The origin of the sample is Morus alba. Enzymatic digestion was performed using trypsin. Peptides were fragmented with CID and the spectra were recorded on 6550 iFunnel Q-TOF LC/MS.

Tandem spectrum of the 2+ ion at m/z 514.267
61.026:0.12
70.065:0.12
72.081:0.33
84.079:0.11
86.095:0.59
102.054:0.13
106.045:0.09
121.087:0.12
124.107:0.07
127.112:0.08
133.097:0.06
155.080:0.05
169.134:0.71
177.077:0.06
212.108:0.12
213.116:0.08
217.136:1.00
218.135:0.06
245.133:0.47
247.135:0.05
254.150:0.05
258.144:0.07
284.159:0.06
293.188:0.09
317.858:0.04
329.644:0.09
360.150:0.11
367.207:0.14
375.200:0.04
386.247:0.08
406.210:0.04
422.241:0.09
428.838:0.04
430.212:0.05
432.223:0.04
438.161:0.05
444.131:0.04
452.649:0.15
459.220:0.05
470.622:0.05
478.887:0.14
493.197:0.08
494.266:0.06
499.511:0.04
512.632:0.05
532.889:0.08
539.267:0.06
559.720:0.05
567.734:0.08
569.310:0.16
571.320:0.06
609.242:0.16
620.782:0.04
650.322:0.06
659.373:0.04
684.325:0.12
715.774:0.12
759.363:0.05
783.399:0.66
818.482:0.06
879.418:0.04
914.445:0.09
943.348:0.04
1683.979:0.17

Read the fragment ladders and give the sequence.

Charge 2+ and m/z 514.267 put the neutral mass of the precursor at 1026.519 Da.

y series, reading in from the C-terminus, initial value water plus a proton (19.018):
y? 422.241: +403.223 = an open gap
y? 569.310: +147.069 = F
y? 684.325: +115.015 = D
y? 783.399: +99.074 = V
y? 914.445: +131.046 = M
Remainder from the last y ion to MH+: 113.08 = L/I

b-ion series, N-terminus onward, starting at 1.007 (a proton):
b2 245.133: +244.126 = maybe F + P, or L/I + M; order not shown
b4 459.220: +214.087 = maybe D + V; order not shown

Putting the steps together: LMVDF<403.223>. This is not a full sequence. L is written for L/I.

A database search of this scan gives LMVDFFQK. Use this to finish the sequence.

FQK accounts for the 403.223 gap (calc. 403.222).
The peptide's calculated mass is 1026.521 Da.

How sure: 99%
Ion assignments: 72.081 imm V | 86.095 imm L/I | 217.136 a2 | 245.133 b2 | 258.144 y2-NH3 | 422.241 y3 | 459.220 b4 | 569.310 y4 | 684.325 y5 | 783.399 y6 | 914.445 y7